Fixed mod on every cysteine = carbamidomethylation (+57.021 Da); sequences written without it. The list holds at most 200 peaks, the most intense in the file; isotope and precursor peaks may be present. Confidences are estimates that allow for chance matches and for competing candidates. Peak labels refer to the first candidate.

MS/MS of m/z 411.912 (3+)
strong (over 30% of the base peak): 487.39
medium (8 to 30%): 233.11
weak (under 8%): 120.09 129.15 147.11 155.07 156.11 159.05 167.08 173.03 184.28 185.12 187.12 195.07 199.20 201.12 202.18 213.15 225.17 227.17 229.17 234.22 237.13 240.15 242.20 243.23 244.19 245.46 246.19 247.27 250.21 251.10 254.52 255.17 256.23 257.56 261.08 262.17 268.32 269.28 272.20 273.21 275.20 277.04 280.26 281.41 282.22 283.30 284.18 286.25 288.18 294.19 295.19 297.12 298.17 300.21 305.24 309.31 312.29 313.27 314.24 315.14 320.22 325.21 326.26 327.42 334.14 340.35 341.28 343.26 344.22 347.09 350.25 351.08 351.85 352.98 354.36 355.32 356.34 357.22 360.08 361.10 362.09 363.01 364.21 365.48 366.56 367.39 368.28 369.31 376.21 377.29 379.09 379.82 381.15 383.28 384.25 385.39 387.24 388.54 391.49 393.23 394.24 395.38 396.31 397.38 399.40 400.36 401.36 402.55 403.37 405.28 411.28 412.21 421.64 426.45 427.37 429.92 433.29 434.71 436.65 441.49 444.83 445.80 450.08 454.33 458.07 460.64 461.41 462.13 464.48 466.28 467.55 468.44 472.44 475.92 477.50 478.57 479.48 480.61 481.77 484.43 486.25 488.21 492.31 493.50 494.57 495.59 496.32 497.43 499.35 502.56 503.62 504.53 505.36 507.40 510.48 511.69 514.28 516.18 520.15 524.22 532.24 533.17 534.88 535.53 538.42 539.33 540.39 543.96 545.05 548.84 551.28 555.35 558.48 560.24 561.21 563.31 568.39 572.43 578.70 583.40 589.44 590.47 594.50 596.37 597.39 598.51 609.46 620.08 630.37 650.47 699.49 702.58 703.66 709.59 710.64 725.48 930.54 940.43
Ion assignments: a2 (233.11), b2 (261.08), y8^2 (429.92), y9-18^2 (478.57), y9^2 (487.39), y10^2 (543.96)
Rank 1: FIN(deam)GVLSNIKK, 0.95
Modifications: deamidation on N3; Bond coverage: 3 of 10; Source protein: Transcription antitermination protein NusB (nusB, A6QH69); Taxon: Staphylococcus aureus; Measured neutral mass: 1232.714 Da; Order taken from the database: G4-K11

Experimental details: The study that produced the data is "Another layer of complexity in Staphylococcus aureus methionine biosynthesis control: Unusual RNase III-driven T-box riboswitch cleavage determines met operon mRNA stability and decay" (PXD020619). Sample from Staphylococcus aureus subsp. aureus str. Newman. The digesting enzyme was trypsin. Which fragmentation method? CID. Low-resolution MS/MS; allow 0.5 m/z on fragment masses.